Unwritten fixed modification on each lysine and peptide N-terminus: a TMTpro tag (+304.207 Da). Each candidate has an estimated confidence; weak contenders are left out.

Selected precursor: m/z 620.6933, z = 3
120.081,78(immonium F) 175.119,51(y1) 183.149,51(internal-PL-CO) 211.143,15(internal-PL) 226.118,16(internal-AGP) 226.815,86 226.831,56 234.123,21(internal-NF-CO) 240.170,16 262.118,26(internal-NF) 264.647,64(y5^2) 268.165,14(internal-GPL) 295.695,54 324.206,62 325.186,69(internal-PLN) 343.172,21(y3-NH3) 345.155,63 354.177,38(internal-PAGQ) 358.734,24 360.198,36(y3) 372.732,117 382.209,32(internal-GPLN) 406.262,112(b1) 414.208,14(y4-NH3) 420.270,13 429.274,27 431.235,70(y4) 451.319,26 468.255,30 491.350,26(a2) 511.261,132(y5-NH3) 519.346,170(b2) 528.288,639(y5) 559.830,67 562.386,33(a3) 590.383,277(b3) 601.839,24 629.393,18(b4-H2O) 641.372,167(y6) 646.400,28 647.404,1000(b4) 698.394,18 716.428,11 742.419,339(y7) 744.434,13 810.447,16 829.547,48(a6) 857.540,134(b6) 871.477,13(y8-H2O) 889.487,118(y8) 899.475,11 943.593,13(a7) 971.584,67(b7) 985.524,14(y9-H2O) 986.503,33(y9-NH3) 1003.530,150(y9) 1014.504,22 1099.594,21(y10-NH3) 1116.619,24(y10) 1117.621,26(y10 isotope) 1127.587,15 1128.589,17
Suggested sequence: TLAGPLNFTLPAGQR
Estimated confidence: 0.99
Formula: C78[13C]7H139N21[15N]2O23; Precursor error: -0.5 ppm; Intensity explained: 84%; Measured neutral mass: 1859.058 Da; Stretches of unproven order: G13-Q14

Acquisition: Protease: trypsin. Analysis was carried out on Orbitrap Fusion Lumos.